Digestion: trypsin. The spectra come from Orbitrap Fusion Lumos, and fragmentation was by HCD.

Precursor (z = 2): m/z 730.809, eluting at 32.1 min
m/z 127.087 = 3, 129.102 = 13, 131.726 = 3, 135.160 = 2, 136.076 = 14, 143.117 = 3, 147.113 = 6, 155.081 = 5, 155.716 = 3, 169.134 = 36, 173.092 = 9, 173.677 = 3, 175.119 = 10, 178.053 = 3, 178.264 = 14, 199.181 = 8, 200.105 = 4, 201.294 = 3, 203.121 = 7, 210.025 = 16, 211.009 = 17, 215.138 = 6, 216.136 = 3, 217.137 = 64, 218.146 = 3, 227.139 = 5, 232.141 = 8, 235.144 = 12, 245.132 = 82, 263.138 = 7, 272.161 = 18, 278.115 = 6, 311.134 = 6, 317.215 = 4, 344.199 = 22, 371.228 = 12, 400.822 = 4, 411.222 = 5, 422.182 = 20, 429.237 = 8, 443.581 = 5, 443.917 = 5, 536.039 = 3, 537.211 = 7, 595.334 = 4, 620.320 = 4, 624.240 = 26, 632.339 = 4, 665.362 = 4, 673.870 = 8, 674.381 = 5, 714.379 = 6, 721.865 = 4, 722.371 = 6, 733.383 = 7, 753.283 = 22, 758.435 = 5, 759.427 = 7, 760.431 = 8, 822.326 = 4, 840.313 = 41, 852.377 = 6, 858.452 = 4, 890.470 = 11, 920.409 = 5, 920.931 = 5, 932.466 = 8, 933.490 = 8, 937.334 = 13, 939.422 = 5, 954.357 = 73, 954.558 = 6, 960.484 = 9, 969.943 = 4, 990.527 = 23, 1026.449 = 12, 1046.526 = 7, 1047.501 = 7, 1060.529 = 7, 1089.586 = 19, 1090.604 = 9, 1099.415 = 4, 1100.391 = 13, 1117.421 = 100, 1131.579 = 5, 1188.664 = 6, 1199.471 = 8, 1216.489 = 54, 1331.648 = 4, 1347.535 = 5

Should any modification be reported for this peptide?
Yes. What should be reported: carbamidomethylation on C11.

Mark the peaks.
175.119	y1 +R
422.182	y3 +SC[Carbamidomethyl]
537.211	y4 +D
624.240	y5 +S
753.283	y6 +E
840.313	y7 +S
954.357	y8 +N
1117.421	y9 +Y
1216.489	y10 +V
1347.535	y11 +M
245.132	b2 +LM
344.199	b3 +V
937.334	y8-NH3
1099.415	y9-H2O
1100.391	y9-NH3
1199.471	y10-NH3
217.137	a2
235.144	internal-VY-CO
263.138	internal-VY
278.115	internal-YN
136.076	immonium Y

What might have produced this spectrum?
1. LMVYNSESDSC[Carbamidomethyl]R [99%]